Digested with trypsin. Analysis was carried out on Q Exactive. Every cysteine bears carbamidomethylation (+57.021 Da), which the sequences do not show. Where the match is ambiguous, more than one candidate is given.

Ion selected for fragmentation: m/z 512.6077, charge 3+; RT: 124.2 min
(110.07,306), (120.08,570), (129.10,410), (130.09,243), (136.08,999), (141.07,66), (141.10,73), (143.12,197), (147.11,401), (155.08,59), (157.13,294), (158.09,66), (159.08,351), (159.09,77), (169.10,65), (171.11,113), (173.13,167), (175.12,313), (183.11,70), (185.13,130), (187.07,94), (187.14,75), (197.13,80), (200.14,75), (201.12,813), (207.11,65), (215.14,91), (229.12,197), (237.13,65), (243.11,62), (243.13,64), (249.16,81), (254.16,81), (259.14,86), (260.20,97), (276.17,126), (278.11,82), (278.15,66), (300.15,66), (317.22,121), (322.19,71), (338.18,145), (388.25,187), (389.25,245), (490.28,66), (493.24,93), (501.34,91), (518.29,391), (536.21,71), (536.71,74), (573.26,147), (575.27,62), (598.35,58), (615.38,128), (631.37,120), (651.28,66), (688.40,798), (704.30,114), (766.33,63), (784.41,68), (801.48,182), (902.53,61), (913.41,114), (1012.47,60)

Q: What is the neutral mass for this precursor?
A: Result 1534.801 Da; calc: (m/z − 1.00728) × 3.

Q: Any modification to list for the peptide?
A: No modification to report.

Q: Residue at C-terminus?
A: R, that is, arginine.

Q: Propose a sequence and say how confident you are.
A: DLYNQTLGLELTR - 99%

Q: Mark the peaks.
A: 136.08: Y immonium, 201.12: a2, 688.40: y6, 518.29: y4, 175.12: y1, 389.25: y3, 143.12: LG-CO internal, 229.12: b2, 801.48: y7, 276.17: y2, 631.37: y5, 171.11: LG internal, 215.14: TL internal, 259.14: y2-NH3, 278.11: YN internal, 197.13: TL-H2O internal, 187.14: TL-CO internal, 300.15: GLE internal, 158.09: y1-NH3, 243.13: LE internal, 243.11: NQ internal, 902.53: y8

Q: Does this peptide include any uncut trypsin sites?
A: No.

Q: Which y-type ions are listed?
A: y1, y2, y3, y4, y5, y6, y7 and y8.